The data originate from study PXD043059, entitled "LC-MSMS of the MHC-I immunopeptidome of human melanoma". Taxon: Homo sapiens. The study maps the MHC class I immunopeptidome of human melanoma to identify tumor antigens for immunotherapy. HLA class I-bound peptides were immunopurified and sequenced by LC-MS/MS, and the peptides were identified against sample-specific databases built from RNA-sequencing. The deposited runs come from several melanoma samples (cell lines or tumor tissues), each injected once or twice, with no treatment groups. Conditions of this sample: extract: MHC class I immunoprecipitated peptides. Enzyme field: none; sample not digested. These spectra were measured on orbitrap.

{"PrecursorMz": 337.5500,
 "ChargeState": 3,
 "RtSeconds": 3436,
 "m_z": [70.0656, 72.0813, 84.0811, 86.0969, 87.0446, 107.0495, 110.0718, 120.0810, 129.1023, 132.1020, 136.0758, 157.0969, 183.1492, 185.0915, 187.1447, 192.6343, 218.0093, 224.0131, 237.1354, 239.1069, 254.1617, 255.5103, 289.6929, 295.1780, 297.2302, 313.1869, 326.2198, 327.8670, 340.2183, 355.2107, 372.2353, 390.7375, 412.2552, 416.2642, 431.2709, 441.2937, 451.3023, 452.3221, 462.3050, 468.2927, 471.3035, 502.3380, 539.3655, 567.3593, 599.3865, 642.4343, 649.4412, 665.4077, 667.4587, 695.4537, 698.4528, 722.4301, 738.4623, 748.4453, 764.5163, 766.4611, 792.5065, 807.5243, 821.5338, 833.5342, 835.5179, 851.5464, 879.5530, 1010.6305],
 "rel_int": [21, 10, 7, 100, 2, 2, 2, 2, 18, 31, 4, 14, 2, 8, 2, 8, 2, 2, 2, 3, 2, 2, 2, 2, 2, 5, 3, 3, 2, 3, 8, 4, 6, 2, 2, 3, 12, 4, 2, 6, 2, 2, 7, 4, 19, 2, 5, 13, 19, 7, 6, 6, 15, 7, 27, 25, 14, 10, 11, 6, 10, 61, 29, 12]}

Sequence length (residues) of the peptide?
Peptide length = 9 residues.

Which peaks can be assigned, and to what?
70.0656 immonium P, 72.0813 immonium V, 84.0811 immonium K-17, 86.0969 immonium L/I, 132.1020 y1, 157.0969 b3(2+), 185.0915 b2, 254.1617 int PR, 295.1780 b3-18, 313.1869 b3, 355.2107 int PRT, 412.2552 b4, 431.2709 b8-18(2+), 462.3050 y8(2+), 468.2927 int PRTL, 502.3380 y4, 599.3865 y5, 665.4077 b6, 698.4528 y6, 738.4623 a7, 748.4453 b7-18, 766.4611 b7, 1010.6305 precursor

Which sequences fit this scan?
SPKVPRTLL - secure

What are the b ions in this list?
b2, b3, b4, b6 and b7.

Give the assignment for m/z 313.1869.
The m/z 313.1869 peak is b3, meaning the first 3 residues (SPK), charge 1+.

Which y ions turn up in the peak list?
y1, y4, y5, y6 and y8.

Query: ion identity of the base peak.
The peak at m/z 86.0969 is assigned to immonium L/I, which represents the immonium ion of leucine or isoleucine.